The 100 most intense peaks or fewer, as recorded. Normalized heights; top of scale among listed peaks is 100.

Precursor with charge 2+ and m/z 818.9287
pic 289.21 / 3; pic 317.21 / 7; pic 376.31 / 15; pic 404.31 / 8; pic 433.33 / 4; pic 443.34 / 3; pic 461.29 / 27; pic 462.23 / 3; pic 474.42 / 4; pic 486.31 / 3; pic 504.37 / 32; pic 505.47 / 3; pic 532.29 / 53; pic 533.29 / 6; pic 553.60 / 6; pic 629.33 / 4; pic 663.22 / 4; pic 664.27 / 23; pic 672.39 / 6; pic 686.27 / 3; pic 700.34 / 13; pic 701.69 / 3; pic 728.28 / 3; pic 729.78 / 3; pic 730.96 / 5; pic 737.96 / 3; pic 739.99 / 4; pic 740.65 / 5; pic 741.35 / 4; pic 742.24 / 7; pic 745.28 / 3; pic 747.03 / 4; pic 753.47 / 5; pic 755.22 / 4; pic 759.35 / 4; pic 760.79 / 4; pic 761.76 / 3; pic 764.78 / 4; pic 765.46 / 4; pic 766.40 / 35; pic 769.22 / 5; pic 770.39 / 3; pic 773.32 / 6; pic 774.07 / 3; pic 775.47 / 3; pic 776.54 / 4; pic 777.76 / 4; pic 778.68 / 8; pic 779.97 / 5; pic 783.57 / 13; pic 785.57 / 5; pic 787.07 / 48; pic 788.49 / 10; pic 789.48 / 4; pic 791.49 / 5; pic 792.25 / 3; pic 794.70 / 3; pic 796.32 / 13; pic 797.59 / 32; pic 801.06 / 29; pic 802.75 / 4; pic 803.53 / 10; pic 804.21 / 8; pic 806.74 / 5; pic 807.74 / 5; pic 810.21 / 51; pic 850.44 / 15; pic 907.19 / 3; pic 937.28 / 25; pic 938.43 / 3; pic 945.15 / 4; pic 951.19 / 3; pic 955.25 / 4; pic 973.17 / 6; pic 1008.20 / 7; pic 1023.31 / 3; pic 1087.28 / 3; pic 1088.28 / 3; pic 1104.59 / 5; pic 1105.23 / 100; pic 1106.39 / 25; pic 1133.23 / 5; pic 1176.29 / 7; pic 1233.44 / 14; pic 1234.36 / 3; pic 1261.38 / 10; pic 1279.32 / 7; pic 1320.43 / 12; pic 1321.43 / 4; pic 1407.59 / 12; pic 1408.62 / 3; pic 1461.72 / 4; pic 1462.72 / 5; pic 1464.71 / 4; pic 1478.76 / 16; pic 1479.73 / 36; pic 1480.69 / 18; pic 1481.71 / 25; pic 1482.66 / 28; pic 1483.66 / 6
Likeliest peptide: (tmt)-SSGAPASWC(cam)QK(tmt), high
Modifications: a TMT 6/10/11-plex tag on the N-terminus, carbamidomethylation on C9 and a TMT 6/10/11-plex tag on K11 | Formula: C65[13C]8H115N17[15N]2O21S | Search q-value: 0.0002 | From protein: Probable ATP-dependent RNA helicase DHX40 (DHX40, Q8IX18) | Protein positions: 565-575 | Organism: Homo sapiens | Observed mass: 1635.843 Da | Residues the ladder does not order: none
Assignments: 1105.23 [y7], 532.29 [b4], 810.21 [precursor-H2O^2], 787.07 [b7], 504.37 [y2], 461.29 [b3], 937.28 [y5], 1106.39 [y7 13C], 664.27 [y3], 376.31 [y1 or a2], 850.44 [y4], 1233.44 [y9], 700.34 [b6], 1320.43 [y10], 1261.38 [b10], 404.31 [b2], 317.21 [b1], 533.29 [b4 13C], 629.33 [b5], 1321.43 [y10 13C], 433.33 [a3], 1234.36 [y9 13C], 462.23 [b3 13C], 486.31 [y2-H2O], 938.43 [y5 13C], 505.47 [y2 13C], 289.21 [a1]

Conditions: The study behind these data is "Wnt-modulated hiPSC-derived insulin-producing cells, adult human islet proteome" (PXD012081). Source species: Homo sapiens. Recorded for this sample: run type: fraction series; material: hiPSC-derived pancreatic endocrine cells and adult pancreatic islets (mixed in TMT pool); extract: basic pH reversed-phase peptide fraction. Digest: trypsin. The measurements used Orbitrap Fusion as the mass spectrometer and CID for fragmentation. MS2 resolution: low (0.5 m/z tolerance).